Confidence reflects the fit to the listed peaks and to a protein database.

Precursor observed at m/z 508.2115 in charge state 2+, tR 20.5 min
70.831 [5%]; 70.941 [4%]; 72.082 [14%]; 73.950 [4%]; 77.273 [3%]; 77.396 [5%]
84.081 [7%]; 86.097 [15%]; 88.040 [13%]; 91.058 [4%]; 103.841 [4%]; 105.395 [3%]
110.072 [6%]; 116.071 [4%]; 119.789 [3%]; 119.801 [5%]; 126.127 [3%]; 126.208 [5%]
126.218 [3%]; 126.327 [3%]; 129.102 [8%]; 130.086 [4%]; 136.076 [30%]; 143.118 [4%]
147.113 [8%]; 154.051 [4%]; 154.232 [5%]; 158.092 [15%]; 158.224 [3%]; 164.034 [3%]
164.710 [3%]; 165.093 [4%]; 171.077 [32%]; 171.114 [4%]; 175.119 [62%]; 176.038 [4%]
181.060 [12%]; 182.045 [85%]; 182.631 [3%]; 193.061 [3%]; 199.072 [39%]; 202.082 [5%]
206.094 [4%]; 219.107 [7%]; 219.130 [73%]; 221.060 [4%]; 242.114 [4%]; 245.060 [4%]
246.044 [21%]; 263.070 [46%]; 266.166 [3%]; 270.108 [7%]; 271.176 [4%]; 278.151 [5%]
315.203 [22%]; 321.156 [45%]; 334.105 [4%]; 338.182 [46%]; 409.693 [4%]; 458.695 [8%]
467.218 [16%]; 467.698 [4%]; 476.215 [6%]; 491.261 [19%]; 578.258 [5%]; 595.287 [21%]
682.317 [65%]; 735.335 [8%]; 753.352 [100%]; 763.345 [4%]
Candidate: DM(ox)ASQEYR - 99%
Mods: oxidation on M2
Explained intensity: 51%
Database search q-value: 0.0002
From protein: Spectrin alpha chain (alpha-Spec, P13395)
Species: Drosophila melanogaster
Fragment annotation: a1 at 88.04; imm Y at 136.08; y1-NH3 at 158.09; y1 at 175.12; b2-CH4SO at 199.07; b2-H2O at 245.06; b2 at 263.07; b3-CH4SO at 270.11; y2-NH3 at 321.16; b3 at 334.11; y2 at 338.18; parent-CH4SO++ at 476.22; y4-NH3 at 578.26; y4 at 595.29; y5 at 682.32; y6-H2O at 735.34; y6 at 753.35

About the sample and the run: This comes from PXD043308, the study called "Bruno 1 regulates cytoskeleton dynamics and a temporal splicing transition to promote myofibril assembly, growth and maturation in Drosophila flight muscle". Species sampled: Drosophila melanogaster. The sample: material: flight muscle. The protease used was trypsin. Measured on Q Exactive HF (HCD).